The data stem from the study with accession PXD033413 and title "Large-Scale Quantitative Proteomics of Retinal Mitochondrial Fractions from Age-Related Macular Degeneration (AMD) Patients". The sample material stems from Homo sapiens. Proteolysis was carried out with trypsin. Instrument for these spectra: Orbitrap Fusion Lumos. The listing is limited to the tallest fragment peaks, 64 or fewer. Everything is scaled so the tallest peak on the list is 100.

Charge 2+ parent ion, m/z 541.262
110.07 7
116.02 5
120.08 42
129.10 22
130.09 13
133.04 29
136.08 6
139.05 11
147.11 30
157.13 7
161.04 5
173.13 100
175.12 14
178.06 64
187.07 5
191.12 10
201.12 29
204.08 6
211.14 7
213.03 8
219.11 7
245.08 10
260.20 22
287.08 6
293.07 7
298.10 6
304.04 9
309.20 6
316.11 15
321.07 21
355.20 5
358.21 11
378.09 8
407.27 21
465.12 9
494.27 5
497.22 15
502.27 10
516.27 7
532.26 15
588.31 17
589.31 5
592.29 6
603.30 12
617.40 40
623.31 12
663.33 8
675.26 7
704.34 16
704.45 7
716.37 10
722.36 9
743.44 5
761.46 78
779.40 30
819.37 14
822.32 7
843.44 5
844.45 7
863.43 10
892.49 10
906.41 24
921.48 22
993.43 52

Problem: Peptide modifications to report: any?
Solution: Yes, record carbamidomethylation on C1 and carbamidomethylation on C2.

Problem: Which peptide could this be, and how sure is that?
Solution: C[+57.0215]C[+57.0215]GSPLFLK [99%]

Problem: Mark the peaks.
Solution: 120.08 is Imm-F; 129.10 is y1-18; 130.09 is y1-17; 133.04 is a1; 147.11 is y1; 260.20 is y2; 293.07 is a2; 309.20 is y5^2; 321.07 is b2; 355.20 is int. GSPL; 358.21 is int. PLF; 378.09 is b3; 407.27 is y3; 465.12 is b4; 532.26 is precursor-18^2; 617.40 is y5; 675.26 is b6; 743.44 is y7-18; 761.46 is y7; 822.32 is b7; 921.48 is y8

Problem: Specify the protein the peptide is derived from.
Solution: ATP-binding cassette sub-family A member 2 (ABCA2, Q9BZC7), residues 1201 to 1209.

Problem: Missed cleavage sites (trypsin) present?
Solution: There are none.